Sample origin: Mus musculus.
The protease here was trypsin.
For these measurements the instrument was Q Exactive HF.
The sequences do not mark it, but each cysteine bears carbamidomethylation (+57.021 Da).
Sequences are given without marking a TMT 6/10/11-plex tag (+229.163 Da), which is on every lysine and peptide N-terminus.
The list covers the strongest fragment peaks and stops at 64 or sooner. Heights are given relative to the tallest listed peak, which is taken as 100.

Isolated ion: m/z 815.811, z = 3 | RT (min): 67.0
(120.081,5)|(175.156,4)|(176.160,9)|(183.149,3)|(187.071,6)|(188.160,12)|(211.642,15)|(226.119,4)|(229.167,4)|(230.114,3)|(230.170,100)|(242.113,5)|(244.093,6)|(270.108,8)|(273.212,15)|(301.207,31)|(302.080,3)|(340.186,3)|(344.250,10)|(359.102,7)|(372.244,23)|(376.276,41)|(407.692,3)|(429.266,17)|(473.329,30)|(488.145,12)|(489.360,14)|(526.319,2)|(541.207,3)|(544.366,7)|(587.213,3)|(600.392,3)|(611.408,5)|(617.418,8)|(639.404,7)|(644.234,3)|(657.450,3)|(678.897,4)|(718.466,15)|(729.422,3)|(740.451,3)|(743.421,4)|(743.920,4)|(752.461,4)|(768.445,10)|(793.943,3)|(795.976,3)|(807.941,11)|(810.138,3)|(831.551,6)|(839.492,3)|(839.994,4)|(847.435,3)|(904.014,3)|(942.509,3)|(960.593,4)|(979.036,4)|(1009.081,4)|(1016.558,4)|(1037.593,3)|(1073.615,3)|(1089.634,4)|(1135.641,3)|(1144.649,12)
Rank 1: AAGPLESSGKEEITQLK
Conf.: secure, 99%
Modified residues: only the fixed ones | Theoretical neutral mass: 2444.4095 Da | Share of listed intensity explained: 68% | Bonds covered: 15 of 16 | Protein: Ribosome-binding protein 1 (Rrbp1, Q99PL5) | Residues: 1529-1545 | Protein's organism: Mus musculus | Precursor neutral mass: 2444.411 Da | Order not fixed by the main ion series: G9-K10
Fragment assignments: internal-AGP at 226.12, internal-TQ at 230.11, whole tag at 230.17, a1 at 273.21, b1 at 301.21, internal-PLE at 340.19, a2 at 344.25, b2 at 372.24, y1 at 376.28, b3 at 429.27, y2 at 489.36, b4 at 526.32, y3-NH3 at 600.39, a5 at 611.41, y3 at 617.42, b5 at 639.40, b10++ at 678.90, y4 at 718.47, a6 at 740.45, b11++ at 743.42, b11++ iso1 at 743.92, y9++ at 752.46, b6 at 768.45, y10++ at 795.98, b12++ at 807.94, precursor-NH3+++ at 810.14, y5 at 831.55, y11++ at 839.49, y11++ iso1 at 839.99, y12++ at 904.01, b8 at 942.51, y6 at 960.59, b15++ at 979.04, y14++ at 1009.08, y15++ at 1037.59, y7 at 1089.63